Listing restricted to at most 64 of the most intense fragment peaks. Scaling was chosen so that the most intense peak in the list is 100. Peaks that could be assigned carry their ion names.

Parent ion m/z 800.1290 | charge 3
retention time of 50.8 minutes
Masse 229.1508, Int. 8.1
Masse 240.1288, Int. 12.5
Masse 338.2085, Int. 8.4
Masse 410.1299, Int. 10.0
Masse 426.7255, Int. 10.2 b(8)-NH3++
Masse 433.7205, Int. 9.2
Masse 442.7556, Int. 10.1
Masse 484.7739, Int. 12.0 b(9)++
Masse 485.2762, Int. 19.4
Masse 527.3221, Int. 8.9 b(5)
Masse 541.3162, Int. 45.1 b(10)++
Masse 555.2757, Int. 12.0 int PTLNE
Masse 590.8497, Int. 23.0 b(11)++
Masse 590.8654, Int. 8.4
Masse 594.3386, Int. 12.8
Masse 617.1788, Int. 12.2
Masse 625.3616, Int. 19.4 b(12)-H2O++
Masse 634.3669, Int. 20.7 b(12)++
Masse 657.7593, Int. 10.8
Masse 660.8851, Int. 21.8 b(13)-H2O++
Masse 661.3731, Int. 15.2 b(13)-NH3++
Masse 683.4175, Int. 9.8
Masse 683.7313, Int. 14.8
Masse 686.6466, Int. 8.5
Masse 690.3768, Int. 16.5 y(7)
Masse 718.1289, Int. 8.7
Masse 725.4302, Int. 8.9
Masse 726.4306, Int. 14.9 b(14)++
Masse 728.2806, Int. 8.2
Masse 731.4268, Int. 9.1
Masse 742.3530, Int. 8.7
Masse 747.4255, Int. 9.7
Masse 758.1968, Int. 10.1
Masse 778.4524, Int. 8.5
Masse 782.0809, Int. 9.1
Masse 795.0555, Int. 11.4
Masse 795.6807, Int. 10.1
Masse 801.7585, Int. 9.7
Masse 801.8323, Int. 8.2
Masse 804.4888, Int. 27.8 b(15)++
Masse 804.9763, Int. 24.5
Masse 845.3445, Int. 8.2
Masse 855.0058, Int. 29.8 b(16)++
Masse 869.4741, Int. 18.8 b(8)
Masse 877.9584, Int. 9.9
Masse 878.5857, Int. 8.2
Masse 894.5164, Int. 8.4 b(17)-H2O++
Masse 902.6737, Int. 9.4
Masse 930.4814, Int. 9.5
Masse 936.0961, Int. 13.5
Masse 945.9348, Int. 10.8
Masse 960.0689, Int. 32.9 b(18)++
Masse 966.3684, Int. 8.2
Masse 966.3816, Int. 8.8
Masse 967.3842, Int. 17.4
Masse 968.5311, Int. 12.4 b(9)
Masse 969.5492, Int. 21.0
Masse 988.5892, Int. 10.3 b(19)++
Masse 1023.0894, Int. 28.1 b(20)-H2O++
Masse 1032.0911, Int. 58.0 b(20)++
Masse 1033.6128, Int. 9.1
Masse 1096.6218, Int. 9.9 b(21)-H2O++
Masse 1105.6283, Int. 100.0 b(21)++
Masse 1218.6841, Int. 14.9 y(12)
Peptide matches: {"SKPTLNEVVIVSAIRTPIGSFLG": "secure, 99%"}
Modified residues: none
Calculated monoisotopic mass: 2397.3631 Da
Share of listed intensity explained: 57%
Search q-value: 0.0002
Protein: Acetyl-CoA acetyltransferase, mitochondrial (Acat1, Q8QZT1)
Protein positions: 32-54
Measured neutral mass: 2397.365 Da

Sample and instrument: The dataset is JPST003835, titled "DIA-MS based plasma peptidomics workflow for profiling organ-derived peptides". Sample origin: Mus musculus. Experimental condition: material: kidney; extract: endogenous peptide extract. Sample preparation did not include digestion with a protease. The instrument was timsTOF HT.